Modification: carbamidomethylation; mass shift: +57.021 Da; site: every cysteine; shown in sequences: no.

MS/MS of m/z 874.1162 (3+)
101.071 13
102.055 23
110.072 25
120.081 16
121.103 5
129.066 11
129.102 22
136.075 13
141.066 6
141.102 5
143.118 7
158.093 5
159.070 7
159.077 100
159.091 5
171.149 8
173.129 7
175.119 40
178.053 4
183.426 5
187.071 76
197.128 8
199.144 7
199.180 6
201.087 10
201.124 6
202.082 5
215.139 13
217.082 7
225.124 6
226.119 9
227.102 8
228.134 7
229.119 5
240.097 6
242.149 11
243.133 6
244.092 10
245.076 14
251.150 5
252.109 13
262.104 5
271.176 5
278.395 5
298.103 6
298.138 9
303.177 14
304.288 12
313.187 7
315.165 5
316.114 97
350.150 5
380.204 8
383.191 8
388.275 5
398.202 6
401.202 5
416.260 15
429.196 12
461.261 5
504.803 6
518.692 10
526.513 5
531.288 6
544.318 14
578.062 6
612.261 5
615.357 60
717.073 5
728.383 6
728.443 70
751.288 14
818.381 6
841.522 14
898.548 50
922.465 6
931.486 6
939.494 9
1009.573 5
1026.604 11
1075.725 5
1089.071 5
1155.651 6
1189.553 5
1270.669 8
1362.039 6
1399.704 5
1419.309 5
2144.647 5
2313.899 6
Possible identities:
- DAELNSLHNKVEDEQGIIAQLQR (high, 99%)
PTMs: none; Intensity explained: 70%; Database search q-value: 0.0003; Stretches of unproven order: D1-A2, N5-L7, H8-V11
Interpreted peaks:
159.08 → a2
316.11 → b3
187.07 → b2
728.44 → y6
615.36 → y5
898.55 → y8
175.12 → y1
110.07 → H immonium
102.06 → E immonium
416.26 → y3
544.32 → y4
303.18 → y2
841.52 → y7
245.08 → ED internal
101.07 → Q immonium
215.14 → EL-CO internal
252.11 → HN internal
429.20 → b4
242.15 → QL internal
1026.60 → y9
201.09 → AE internal
939.49 → y16^2
380.20 → HNK internal
1270.67 → y11
173.13 → SL-CO internal
217.08 → ED-CO internal
313.19 → IAQ internal
228.13 → LN internal
225.12 → EL-H2O internal
201.12 → SL internal
298.10 → b3-H2O
1155.65 → y10
243.13 → EL internal
251.15 → LH internal
315.17 → LNS internal
612.26 → b6-H2O
401.20 → a4
1009.57 → y9-NH3
229.12 → VE internal
158.09 → y1-NH3
202.08 → NS internal
1399.70 → y12

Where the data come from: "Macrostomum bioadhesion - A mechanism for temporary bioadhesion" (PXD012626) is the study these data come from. Taxon: Macrostomum lignano. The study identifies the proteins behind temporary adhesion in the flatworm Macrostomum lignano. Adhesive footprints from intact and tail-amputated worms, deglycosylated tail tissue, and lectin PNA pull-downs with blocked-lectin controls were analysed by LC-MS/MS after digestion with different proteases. Experimental condition: strain: DV1. The enzyme used for digestion was trypsin. Mass spectrometer Q Exactive, fragmentation HCD.